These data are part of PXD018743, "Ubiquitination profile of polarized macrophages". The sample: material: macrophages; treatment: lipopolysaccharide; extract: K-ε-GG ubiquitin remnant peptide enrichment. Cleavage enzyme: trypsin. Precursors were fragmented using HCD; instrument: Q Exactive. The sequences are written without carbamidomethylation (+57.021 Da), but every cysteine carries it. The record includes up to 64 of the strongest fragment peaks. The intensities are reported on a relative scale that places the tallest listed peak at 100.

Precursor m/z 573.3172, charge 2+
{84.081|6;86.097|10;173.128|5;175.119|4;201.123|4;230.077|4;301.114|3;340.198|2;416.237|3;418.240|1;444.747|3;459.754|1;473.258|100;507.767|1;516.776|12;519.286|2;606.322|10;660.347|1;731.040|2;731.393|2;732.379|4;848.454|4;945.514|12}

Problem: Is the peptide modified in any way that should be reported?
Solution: Yes. Modification entry: a diglycine remnant of ubiquitin on K4.

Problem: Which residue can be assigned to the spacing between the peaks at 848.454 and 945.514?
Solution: The separation is 97.060, consistent with proline (P) at residue mass 97.053.

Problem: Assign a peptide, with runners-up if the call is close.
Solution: ISPK[GG]STGSVR (confident)

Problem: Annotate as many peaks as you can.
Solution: 175.119: y1 +R, 418.240: y4 +GSV, 519.286: y5 +T, 606.322: y6 +S, 848.454: y7 +K[GG], 945.514: y8 +P, 473.258: y8(2+), 516.776: y9(2+) +S, 201.123: b2 +IS, 507.767: y9-H2O(2+), 173.128: a2, 340.198: int PK[GG], 86.097: imm. L/I

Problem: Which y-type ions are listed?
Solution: y1, y4, y5, y6, y7, y8 and y9.

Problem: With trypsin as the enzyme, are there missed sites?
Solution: Zero missed sites.